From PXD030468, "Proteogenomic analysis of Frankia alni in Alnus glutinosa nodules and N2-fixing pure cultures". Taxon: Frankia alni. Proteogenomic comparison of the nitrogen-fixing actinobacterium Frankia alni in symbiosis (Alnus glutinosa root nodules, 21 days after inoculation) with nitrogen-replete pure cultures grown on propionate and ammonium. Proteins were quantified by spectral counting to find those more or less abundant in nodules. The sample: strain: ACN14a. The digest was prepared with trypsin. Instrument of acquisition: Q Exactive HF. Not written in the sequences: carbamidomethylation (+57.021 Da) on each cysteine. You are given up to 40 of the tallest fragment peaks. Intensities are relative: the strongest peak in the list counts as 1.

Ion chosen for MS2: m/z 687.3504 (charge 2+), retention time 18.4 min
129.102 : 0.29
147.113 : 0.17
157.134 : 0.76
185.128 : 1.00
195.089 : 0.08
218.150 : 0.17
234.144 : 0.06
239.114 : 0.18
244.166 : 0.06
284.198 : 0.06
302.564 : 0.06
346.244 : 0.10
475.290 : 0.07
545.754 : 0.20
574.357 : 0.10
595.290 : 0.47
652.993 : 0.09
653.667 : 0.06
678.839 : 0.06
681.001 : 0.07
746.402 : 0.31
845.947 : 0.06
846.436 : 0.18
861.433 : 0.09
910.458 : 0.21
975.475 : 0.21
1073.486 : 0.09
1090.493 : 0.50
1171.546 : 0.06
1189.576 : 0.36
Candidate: ALVDNDGDVEKAK
Assignment confidence: very strong
Modifications: none
Chemical formula: C57H96N16O23
Calculated monoisotopic mass: 1372.6834 Da
Mass error: +2.1 ppm
Backbone bonds with an ion: 10 of 12
From protein: Elongation factor Ts (tsf, Q0RDQ5)
Species: Frankia alni
Measured neutral mass: 1372.686 Da
Order taken from the database: A1-L2, G7-D8
Fragment annotation:
129.102  y1-H2O
147.113  y1
157.134  a2
185.128  b2
218.150  y2
284.198  b3
346.244  y3
475.290  y4
545.754  y10²⁺
574.357  y5
595.290  y11²⁺
678.839  p-NH3²⁺
746.402  y7
861.433  y8
975.475  y9
1073.486  y10-NH3
1090.493  y10
1189.576  y11